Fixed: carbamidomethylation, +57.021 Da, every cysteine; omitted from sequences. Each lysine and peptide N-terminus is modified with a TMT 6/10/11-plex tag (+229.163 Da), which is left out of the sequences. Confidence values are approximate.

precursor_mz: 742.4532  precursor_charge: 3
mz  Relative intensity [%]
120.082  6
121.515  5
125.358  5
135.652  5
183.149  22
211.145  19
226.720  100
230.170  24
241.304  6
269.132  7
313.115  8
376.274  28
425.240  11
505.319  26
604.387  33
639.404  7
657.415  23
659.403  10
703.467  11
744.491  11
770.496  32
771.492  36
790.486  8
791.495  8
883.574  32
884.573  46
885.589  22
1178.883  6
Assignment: VLQSLIPIVDQSVVEK
Assignment confidence: 0.99
Also possible: none
Molecular formula: C96[13C]8H179N21[15N]2O29; Calculated mass: 2224.3448 Da; Matched intensity: 40%; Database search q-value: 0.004; Observed mass: 2224.338 Da; Order not shown by the fragments: V1-S4, P7-Q11, S12-V13
Assigned peaks:
- 230.170: cleaved tag
- 376.274: y1
- 425.240: int. PIVD
- 505.319: y2
- 604.387: y3
- 639.404: b4-H2O
- 657.415: b4
- 770.496: b5
- 790.486: y5
- 883.574: b6

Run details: Sample organism: Arabidopsis thaliana. The sample was digested using trypsin. Instrument: Q Exactive, HCD.